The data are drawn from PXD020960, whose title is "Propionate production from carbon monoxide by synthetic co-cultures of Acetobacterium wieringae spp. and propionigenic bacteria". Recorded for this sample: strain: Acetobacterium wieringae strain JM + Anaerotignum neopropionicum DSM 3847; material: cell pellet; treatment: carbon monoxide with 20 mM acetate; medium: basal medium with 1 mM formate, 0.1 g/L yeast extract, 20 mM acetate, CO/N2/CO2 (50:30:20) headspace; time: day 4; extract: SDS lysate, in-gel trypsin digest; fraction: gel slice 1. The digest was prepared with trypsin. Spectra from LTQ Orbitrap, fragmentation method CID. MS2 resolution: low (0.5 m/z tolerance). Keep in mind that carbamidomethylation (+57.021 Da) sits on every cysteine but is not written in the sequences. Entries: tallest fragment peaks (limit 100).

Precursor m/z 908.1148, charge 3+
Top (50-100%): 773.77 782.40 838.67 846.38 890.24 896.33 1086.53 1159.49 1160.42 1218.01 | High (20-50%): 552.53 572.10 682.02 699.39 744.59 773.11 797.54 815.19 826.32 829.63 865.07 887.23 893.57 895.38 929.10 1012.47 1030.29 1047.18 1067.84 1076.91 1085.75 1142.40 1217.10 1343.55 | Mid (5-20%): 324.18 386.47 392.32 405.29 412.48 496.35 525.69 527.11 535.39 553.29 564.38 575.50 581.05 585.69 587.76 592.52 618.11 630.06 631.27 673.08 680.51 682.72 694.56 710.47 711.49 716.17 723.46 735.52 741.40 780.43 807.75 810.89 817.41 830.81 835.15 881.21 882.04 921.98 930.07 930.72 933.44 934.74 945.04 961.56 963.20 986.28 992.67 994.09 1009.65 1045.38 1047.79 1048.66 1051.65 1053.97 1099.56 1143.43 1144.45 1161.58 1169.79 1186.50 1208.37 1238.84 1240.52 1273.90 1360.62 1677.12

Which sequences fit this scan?
LRPGEPPTVESAQSLLNSM(ox)FFDDR
Probability correct: 99%

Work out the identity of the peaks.
y3 at 405.29 | y5 at 699.39 | y6 at 846.38 | y7 at 933.44 | y8 at 1047.18 | y9 at 1160.42 | y9²⁺ at 581.05 | y11 at 1360.62 | y13²⁺ at 780.43 | y19²⁺ at 1085.75 | b12²⁺ at 618.11 | b13²⁺ at 682.02 | b15²⁺ at 782.40 | b16²⁺ at 838.67 | b17²⁺ at 895.38 | b19²⁺ at 1012.47 | b20²⁺ at 1086.53 | b21²⁺ at 1159.49 | b22²⁺ at 1217.10 | y8-NH3 at 1030.29 | y11-NH3 at 1343.55 | b15-H2O²⁺ at 773.11 | b16-H2O²⁺ at 829.63 | y9+i at 1161.58

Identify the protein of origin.
DNA-directed RNA polymerase subunit beta (rpoB, A0A1F2PEM3, Acetobacterium wieringae), residues 244 to 267.